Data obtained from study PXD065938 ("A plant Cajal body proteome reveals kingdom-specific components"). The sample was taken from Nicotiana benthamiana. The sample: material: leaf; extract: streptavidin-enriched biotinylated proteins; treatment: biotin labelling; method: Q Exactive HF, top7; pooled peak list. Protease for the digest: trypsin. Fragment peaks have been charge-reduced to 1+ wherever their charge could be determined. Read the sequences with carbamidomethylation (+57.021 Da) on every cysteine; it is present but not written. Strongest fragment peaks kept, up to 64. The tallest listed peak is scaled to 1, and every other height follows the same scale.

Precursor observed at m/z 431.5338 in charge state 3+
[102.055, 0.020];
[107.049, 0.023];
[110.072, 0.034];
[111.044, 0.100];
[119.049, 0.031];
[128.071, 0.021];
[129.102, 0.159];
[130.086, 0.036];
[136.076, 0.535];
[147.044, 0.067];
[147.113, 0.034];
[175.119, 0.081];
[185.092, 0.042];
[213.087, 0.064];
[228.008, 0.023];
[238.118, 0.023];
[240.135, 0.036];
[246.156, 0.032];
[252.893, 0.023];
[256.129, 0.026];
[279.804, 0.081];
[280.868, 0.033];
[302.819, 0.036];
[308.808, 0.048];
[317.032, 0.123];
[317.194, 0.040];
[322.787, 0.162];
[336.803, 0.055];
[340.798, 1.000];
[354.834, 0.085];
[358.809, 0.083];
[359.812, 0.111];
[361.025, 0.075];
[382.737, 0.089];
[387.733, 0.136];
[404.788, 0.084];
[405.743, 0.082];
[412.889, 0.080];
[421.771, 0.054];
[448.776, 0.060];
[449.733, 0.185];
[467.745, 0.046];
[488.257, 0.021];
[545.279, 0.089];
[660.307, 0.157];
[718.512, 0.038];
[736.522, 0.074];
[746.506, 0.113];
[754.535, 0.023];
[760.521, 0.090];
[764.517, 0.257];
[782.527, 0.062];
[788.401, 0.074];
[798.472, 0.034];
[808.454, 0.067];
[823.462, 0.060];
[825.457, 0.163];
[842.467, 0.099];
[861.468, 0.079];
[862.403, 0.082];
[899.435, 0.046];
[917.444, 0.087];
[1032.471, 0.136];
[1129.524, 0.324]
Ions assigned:
175.119  y1+ +R
246.156  y2+ +A
317.194  y3+ +A
488.257  y5+ +GN
545.279  y6+ +G
660.307  y7+ +D
788.401  y8+ +K
917.444  y9+ +E
1032.471  y10+ +D
1129.524  y11+ +P
899.435  y9-H2O+
102.055  Imm-E
136.076  Imm-Y
Match: YPDEKDGGNAAR [99%]
Modified residues: none | Molecular formula: C53H81N17O21 | Precursor mass error: +0.2 ppm | Share of listed intensity explained: 26% | Backbone bonds with an ion: 10 of 11 | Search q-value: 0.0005 | Order taken from the database: G8-N9